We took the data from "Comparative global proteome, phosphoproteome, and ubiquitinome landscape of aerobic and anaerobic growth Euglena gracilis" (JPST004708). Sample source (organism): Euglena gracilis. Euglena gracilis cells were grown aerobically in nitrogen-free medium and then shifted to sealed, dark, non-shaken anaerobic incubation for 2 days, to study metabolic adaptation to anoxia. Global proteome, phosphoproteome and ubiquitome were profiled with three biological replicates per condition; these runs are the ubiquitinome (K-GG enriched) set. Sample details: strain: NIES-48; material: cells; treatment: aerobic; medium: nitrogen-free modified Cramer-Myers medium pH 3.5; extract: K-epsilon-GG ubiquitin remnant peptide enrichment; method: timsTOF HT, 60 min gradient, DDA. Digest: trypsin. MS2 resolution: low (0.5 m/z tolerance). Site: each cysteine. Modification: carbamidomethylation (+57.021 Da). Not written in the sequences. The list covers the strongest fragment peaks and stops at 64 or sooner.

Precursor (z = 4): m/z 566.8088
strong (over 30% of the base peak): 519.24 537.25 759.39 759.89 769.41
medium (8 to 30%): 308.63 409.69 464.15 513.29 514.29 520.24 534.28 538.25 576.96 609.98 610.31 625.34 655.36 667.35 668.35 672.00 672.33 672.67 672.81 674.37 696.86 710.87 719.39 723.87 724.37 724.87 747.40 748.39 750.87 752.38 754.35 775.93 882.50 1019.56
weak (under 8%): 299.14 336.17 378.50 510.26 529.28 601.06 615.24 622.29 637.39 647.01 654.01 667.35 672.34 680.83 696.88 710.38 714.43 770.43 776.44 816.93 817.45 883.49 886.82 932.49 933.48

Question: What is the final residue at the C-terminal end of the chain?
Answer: The residue is arginine (R).

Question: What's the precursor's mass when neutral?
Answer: 2263.206 Da; that is (m/z − 1.00728) times 4.

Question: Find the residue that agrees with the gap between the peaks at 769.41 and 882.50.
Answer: Here the gap is 113.09, a match for leucine or isoleucine (L/I) with its residue mass of 113.08.

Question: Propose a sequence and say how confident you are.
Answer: HVVGGSPLANLAEHLQQPLQR (very strong, 99%)

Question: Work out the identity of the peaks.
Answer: 336.17 b3 | 409.69 b9²⁺ | 510.26 y8²⁺ | 513.29 y4 | 514.29 y4 M+1 | 519.24 b6-H2O | 520.24 b6-H2O M+1 | 537.25 b6 | 538.25 b6 M+1 | 576.96 y15³⁺ | 610.31 y10²⁺ | 667.35 y11²⁺ | 719.39 a8 | 724.37 y12²⁺ | 747.40 b8 | 752.38 y6-NH3 | 759.89 y13²⁺ | 769.41 y6 | 770.43 y6 M+1 | 882.50 y7 | 883.49 y7 M+1 | 932.49 b10 | 1019.56 y8